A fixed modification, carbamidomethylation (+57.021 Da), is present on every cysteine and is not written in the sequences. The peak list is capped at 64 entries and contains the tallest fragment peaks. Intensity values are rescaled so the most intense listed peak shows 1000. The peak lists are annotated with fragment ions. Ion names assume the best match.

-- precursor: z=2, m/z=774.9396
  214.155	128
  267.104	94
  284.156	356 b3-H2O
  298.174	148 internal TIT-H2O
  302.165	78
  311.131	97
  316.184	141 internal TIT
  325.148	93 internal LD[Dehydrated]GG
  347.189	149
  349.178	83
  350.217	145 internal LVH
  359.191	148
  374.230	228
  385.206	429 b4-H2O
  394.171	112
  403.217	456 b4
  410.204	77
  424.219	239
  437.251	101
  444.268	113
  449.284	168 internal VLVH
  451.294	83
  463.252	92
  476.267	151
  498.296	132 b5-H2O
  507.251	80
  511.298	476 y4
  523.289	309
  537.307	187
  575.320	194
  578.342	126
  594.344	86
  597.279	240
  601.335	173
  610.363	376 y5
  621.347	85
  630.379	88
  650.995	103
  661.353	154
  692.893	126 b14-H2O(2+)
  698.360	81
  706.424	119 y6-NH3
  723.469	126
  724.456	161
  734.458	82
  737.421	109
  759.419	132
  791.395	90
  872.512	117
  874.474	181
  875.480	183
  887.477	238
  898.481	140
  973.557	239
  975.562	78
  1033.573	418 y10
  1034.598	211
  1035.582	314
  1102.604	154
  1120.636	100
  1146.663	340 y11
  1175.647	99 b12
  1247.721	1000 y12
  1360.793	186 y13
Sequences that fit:
  STITLD[Dehydrated]GGVLVHVQK - 0.85
  something unlisted - 0.15
Elemental formula: C69H117N19O21
Bonds covered: 7 of 14
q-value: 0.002

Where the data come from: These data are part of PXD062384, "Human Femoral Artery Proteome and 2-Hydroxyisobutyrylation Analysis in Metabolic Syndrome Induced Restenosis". The analysed material came from Homo sapiens. For digestion, trypsin was used. MS instrument: timsTOF Pro. Fragment peaks have been charge-reduced to 1+ wherever their charge could be determined.